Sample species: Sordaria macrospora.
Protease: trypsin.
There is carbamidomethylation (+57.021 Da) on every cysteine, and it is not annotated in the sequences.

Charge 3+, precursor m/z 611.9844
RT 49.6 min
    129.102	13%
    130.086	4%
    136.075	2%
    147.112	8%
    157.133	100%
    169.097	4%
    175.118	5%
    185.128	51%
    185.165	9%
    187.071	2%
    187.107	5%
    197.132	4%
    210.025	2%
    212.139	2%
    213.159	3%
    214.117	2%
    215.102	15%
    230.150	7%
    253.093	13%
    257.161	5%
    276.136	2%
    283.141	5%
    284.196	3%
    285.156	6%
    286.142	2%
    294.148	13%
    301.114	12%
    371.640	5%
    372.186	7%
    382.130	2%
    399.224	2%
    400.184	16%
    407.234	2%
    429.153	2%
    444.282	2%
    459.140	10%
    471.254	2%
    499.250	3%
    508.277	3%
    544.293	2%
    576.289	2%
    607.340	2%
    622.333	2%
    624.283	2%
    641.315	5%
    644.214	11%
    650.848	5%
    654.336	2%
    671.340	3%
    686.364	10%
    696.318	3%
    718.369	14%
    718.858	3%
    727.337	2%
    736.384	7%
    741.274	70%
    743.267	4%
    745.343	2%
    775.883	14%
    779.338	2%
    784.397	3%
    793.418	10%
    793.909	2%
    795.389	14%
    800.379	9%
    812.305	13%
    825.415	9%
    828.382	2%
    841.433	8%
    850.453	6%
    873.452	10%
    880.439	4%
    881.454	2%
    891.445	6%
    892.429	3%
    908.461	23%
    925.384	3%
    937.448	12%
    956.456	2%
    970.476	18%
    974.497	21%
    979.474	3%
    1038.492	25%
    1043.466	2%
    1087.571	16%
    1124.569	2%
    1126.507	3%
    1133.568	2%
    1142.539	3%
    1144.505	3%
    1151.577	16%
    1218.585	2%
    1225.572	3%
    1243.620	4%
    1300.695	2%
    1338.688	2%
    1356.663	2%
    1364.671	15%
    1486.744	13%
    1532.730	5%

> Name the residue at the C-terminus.
Lysine (K).

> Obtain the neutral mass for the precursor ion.
It comes to 1832.931 Da, via (m/z − 1.00728) × 3.

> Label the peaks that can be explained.
y1 (147.11), y2 (294.15), y3 (407.23), y4 (508.28), y5 (671.34), y6 (800.38), y7 (937.45), y8 (1038.49), y9 (1151.58), y9^2 (576.29), y11^2 (654.34), y12 (1364.67), y13^2 (718.37), y14^2 (775.88), y15^2 (825.42), b2 (185.13), b3 (284.20), b4 (399.22), y1-18 (129.10), y1-17 (130.09), y2-64 (230.15), y2-18 (276.14), y4-64 (444.28), y6-64 (736.38), y8-64 (974.50), y9-64 (1087.57), y9-18 (1133.57), y9-64^2 (544.29), y11-64^2 (622.33), y12-64 (1300.70), y13-64^2 (686.36), y14-64 (1486.74), y14-18 (1532.73), y15-64^2 (793.42), y16-17^2 (873.45), a2 (157.13), int GGV (214.12), int AGGV (285.16), int VDA (286.14), int DAGG (301.11), imm. Y (136.08)

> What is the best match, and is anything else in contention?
{"AIVDAGGVITHEYTLM(ox)K": 0.99}

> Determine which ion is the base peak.
Peak at m/z 157.133, assigned a2: the first 2 residues (AI), charge 1+, minus CO.

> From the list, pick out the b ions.
b2, b3 and b4.